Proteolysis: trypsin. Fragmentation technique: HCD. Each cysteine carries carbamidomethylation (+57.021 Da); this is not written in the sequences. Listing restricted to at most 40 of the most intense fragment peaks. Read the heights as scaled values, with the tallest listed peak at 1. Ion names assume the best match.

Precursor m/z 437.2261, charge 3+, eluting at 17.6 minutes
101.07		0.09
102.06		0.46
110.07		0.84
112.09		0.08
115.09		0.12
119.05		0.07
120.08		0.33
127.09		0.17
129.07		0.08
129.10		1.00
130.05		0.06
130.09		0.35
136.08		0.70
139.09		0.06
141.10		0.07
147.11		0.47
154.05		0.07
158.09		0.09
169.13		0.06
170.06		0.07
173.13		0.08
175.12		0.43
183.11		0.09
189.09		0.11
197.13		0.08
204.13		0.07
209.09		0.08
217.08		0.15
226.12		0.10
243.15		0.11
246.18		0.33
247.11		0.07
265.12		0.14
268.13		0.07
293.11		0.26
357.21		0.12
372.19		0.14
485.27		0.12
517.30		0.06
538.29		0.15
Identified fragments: 147.11 [y1]; 246.18 [y2]; 538.29 [y4]; 243.15 [b2]; 372.19 [b3]; 485.27 [b4]; 129.10 [y1-H2O]; 130.09 [y1-NH3]; 357.21 [y3-H2O]; 226.12 [b2-NH3]; 102.06 [immonium E]; 136.08 [immonium Y]
Possible sequences:
1. NKELASEYEVK, probability 0.99
Error: +0.2 ppm
Matched intensity: 51%
Bonds covered: 6 of 10
Residues whose order the peaks leave open: N1-K2, A5-E7, Y8-E9